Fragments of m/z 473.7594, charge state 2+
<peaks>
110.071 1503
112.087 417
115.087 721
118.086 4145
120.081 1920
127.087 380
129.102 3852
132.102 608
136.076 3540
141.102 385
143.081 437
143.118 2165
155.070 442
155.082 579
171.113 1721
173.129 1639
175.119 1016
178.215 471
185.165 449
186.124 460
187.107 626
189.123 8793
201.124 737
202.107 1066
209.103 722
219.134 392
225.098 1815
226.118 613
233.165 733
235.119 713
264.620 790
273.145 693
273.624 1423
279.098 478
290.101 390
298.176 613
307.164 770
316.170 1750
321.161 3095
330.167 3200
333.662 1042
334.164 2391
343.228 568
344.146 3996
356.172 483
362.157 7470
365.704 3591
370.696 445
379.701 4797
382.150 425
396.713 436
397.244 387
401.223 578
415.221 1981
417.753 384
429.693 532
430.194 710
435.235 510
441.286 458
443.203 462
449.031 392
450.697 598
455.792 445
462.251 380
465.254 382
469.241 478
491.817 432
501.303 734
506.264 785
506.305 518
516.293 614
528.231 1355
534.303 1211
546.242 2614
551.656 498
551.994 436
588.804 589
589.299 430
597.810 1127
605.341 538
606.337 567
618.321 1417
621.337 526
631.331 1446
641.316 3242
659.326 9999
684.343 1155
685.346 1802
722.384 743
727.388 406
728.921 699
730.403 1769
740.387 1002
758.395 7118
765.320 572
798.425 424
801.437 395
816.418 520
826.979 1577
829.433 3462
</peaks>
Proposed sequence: SHHPSLVAV
Certainty: secure
PTMs: none
Chemical formula: C42H67N13O12
Calculated monoisotopic mass: 945.5032 Da
Share of listed intensity explained: 60%
Backbone bonds with an ion: 6 of 8
Source protein: Stalled ribosome sensor GCN1 (GCN1, Q92616)
Protein positions: 674-682
Measured neutral mass: 945.504 Da
Annotation: 110.071 = imm(H), 118.086 = y(1), 171.113 = y(2)-H2O, 173.129 = internal-SL-CO, 189.123 = y(2), 201.124 = internal-SL, 225.098 = b(2), 235.119 = internal-HP, 264.620 = b(5)-H2O 2+, 273.624 = b(5) 2+, 298.176 = internal-PSL, 321.161 = b(6)-H2O 2+, 330.167 = b(6) 2+, 334.164 = a(3), 344.146 = b(3)-H2O, 362.157 = b(3), 370.696 = b(7)-H2O 2+, 379.701 = b(7) 2+, 397.244 = internal-PSLV, 415.221 = b(8) 2+, 435.235 = internal-HPSL, 528.231 = b(5)-H2O, 546.242 = b(5), 631.331 = a(6), 641.316 = b(6)-H2O, 659.326 = b(6), 730.403 = a(7), 740.387 = b(7)-H2O, 758.395 = b(7), 801.437 = a(8), 829.433 = b(8)

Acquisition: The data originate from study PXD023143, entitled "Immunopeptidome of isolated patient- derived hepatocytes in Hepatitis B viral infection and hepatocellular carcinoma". The origin of the sample is Homo sapiens. Conditions of this sample: extract: HLA-I bound peptides (immunoprecipitation). The peptides went into the measurement without being digested by a protease. Instrument used: Orbitrap Fusion Lumos. Fragmentation used: HCD.